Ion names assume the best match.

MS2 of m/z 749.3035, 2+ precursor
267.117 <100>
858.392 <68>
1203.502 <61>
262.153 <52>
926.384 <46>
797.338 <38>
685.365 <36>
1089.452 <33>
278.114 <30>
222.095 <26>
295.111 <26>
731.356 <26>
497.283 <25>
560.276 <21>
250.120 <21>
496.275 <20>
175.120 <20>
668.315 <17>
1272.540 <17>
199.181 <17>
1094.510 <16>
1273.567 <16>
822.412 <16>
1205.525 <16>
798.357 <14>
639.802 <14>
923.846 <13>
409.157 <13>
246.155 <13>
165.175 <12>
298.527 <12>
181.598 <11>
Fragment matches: 175.120 = y1, 262.153 = y2, 797.338 = y6, 926.384 = y7, 1089.452 = y8, 1203.502 = y9, 295.111 = b2, 409.157 = b3, 267.117 = a2, 250.120 = YN-CO internal, 278.114 = YN internal
Call: MYNYEEQYDSR, secure, 99%
Monoisotopic mass: 1496.5878 Da
Share of listed intensity explained: 51%
Precursor neutral mass: 1496.592 Da
Stretches of unproven order: M1-Y2, E6-D9

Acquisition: Experimental condition: organism: Plasmodium falciparum; strain: NF54; extract: streptavidin pull-down of biotinylated proteins; method: nanoLC-MS/MS Orbitrap Exploris 480 DDA positive mode. The enzyme used for digestion was trypsin. Precursors were fragmented using HCD.